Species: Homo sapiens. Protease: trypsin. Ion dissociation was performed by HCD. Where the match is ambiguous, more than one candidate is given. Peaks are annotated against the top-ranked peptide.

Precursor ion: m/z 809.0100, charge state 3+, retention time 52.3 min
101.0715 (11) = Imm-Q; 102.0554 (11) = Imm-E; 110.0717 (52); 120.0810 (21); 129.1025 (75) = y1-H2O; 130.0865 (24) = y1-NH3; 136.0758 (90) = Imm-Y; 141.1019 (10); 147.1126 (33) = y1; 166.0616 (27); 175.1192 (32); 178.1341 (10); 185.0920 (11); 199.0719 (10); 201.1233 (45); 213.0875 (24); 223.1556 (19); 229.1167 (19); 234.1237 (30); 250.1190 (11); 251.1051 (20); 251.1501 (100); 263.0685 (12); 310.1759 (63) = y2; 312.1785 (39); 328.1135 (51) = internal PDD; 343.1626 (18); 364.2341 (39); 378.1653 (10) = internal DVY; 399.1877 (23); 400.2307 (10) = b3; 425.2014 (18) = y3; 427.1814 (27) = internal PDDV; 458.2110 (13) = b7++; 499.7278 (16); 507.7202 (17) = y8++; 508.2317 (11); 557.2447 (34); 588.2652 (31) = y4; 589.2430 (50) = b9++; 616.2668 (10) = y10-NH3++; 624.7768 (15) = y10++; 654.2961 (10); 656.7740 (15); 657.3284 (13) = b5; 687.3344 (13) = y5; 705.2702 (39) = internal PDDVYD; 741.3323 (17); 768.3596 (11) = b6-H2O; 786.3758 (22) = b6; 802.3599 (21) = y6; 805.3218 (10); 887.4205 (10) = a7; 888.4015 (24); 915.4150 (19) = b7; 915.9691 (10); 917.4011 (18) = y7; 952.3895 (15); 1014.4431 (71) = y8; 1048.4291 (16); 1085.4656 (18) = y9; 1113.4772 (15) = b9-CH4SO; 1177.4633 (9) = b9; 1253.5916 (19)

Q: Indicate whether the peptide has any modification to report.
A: Affirmative: oxidation on M8.

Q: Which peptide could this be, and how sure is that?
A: KRDQEEEM(ox)DYAPDDVYDYK
How sure: 99%

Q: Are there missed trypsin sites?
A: After K1 and R2; 2 in total.

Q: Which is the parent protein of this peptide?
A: RNA polymerase II-associated factor 1 homolog (PAF1, Q8N7H5), residues 272 to 290.

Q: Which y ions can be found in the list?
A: y1, y2, y3, y4, y5, y6, y7, y8, y9 and y10.

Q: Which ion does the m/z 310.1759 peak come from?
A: m/z: 310.1759 | Ion: y2 | Description: the last 2 residues (YK), charge 1+